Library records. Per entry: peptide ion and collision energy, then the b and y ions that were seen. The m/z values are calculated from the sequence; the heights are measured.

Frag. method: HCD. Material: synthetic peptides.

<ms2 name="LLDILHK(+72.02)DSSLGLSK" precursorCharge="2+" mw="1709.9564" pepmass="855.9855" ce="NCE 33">
<m_z>147.113 227.175 234.145 347.229 404.250 517.334 1364.742</m_z>
<ab>53 14 73 18 100 34 18</ab>
<assignment>"y1+" "b2+" "y2+" "y3+" "y4+" "y5+" "b12+"</assignment>
</ms2>

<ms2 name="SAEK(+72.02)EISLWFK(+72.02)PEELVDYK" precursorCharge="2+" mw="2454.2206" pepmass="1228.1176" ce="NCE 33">
<m_z>147.113 159.076 288.119 310.176 425.203 488.235 524.271 617.278 637.356 670.343 730.362 766.398 817.394 992.494 1116.557 1192.610 1339.678 1463.742 1525.757 1638.841 1725.873</m_z>
<ab>11 6 7 22 24 29 17 36 12 9 13 9 8 100 4 31 29 4 34 4 15</ab>
<assignment>"y1+" "b2+" "b3+" "y2+" "y3+" "b4+" "y4+" "b5+" "y5+" "y10++" "b6+" "y6+" "b7+" "y8+" "b9+" "y9+" "y10+" "b11+" "y11+" "y12+" "y13+"</assignment>
</ms2>

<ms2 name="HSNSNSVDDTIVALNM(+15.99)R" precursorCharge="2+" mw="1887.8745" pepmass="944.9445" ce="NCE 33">
<m_z>175.119 225.098 339.141 426.173 436.197 540.216 549.281 620.318 627.248 719.387 726.317 841.344 933.519 956.370 1048.546 1057.418 1163.573 1170.502 1262.641 1269.571 1340.608 1349.673 1463.716 1550.748 1664.791 1751.823</m_z>
<ab>34 100 15 11 14 10 10 28 16 19 10 23 17 17 15 8 28 14 9 16 7 14 9 12 11 11</ab>
<assignment>"y1+" "b2+" "b3+" "b4+" "y3+" "b5+" "y4+" "y5+" "b6+" "y6+" "b7+" "b8+" "y8+" "b9+" "y9+" "b10+" "y10+" "b11+" "y11+" "b12+" "b13+" "y12+" "y13+" "y14+" "y15+" "y16+"</assignment>
</ms2>

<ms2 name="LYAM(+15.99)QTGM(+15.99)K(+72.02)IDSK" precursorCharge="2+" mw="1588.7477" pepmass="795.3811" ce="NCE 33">
<m_z>147.113 234.145 277.155 348.192 349.172 462.256 495.227 621.789 657.307 662.372 809.407 866.429 928.390 967.477 1095.535 1242.570 1313.608</m_z>
<ab>25 91 100 62 88 34 24 16 10 38 11 87 9 85 39 20 33</ab>
<assignment>"y1+" "y2+" "b2+" "b3+" "y3+" "y4+" "b4+" "y10++" "y11++" "y5+" "y6+" "y7+" "b8+" "y8+" "y9+" "y10+" "y11+"</assignment>
</ms2>